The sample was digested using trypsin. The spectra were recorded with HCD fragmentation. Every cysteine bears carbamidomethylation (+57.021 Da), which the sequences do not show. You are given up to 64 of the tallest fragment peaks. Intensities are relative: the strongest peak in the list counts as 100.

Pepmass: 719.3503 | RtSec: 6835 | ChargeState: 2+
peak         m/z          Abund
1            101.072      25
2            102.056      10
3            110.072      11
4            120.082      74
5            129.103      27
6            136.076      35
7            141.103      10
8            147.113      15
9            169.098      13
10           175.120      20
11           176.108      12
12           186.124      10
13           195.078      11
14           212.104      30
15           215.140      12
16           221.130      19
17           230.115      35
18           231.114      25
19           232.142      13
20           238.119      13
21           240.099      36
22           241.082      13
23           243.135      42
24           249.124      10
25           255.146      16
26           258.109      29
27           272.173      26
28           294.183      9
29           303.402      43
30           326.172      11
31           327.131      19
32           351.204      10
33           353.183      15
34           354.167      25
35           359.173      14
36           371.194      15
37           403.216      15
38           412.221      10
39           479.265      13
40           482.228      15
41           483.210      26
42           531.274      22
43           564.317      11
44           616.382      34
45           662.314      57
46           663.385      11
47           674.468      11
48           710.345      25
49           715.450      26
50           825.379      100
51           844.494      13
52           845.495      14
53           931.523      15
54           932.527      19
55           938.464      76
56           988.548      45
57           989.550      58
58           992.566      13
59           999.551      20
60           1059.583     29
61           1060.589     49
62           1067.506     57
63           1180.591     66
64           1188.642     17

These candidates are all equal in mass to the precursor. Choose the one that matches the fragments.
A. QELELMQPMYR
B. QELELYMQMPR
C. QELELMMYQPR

B, peptide QELELYMQMPR.

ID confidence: 0.99
Assignments:
101.072 → a1
102.056 → immonium E
136.076 → immonium Y
175.120 → y1
215.140 → int(EL-CO)
230.115 → a2
240.099 → b2-H2O
241.082 → b2-NH3
243.135 → int(EL)
255.146 → y2-NH3
258.109 → b2
272.173 → y2
353.183 → b3-H2O
354.167 → b3-NH3
371.194 → b3
403.216 → y3
482.228 → b4-H2O
483.210 → b4-NH3
531.274 → y4
662.314 → y5
710.345 → precursor-H2O(2+)
825.379 → y6
938.464 → y7
1067.506 → y8
1180.591 → y9